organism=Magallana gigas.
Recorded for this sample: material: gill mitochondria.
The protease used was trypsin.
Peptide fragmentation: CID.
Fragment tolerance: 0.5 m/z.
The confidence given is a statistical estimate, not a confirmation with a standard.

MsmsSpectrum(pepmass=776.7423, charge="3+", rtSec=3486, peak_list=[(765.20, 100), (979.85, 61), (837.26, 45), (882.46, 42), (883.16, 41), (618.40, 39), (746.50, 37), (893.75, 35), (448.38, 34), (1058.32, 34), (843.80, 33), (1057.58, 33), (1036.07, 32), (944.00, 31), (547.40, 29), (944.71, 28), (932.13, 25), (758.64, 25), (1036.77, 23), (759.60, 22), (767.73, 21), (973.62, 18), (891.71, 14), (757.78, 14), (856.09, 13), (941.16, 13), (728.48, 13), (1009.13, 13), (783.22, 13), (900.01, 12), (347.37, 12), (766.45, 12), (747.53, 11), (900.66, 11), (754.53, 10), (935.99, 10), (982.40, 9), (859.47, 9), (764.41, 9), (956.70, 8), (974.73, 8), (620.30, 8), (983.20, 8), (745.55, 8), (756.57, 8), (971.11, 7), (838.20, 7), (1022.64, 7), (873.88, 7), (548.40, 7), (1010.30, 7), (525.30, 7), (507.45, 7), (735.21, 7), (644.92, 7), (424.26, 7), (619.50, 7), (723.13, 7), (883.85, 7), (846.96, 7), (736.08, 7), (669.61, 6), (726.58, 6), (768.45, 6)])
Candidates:
#1 EQIATLNNRWENLQAVTATR	high
Formula: C99H162N32O33
Precursor mass error: +2.9 ppm
Share of listed intensity explained: 46%
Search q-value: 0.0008
Taxon: Magallana gigas
Residues whose order the peaks leave open: E1-Q2, W10-E11, A18-R20
What each peak is:
m/z 347.37: y3
m/z 448.38: y4
m/z 547.40: y5
m/z 618.40: y6
m/z 746.50: y7
m/z 859.47: y8
m/z 973.62: y9
m/z 644.92: y11^2
m/z 723.13: y12^2
m/z 837.26: y14^2
m/z 893.75: y15^2
m/z 944.00: y16^2
m/z 979.85: y17^2
m/z 1036.07: y18^2
m/z 856.09: b14^2
m/z 891.71: b15^2
m/z 941.16: b16^2
m/z 728.48: y7-H2O
m/z 424.26: b4-H2O
m/z 525.30: b5-H2O
m/z 1022.64: b9-H2O
m/z 846.96: b14-H2O^2
m/z 932.13: b16-H2O^2
m/z 548.40: y5 isotope
m/z 619.50: y6 isotope
m/z 747.53: y7 isotope
m/z 974.73: y9 isotope